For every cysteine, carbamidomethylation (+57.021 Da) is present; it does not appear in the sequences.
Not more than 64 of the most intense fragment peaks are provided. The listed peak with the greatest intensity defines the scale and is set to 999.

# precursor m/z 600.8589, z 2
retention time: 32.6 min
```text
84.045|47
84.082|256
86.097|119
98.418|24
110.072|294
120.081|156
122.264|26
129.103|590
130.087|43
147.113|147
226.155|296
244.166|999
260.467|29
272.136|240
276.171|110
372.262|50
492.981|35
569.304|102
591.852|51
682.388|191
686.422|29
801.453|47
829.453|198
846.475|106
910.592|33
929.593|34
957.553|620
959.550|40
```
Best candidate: RDPSIIFKPK, very strong, 99%
Elemental formula: C56H93N15O14; Precursor mass error: +0.5 ppm; Explained intensity: 85%; Backbone bonds with an ion: 6 of 9; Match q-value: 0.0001
Marked peaks: 147.113 y1, 244.166 y2, 372.262 y3, 272.136 b2, 569.304 b5, 682.388 b6, 829.453 b7, 957.553 b8, 129.103 y1-H2O, 130.087 y1-NH3, 226.155 y2-H2O, 591.852 prec-H2O++, 276.171 FK internal, 686.422 PSIIFK internal, 84.082 K-NH3 immonium, 86.097 L/I immonium, 120.081 F immonium

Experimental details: Sample details: organism: Helicobacter pylori. Proteins were subjected to digestion with trypsin.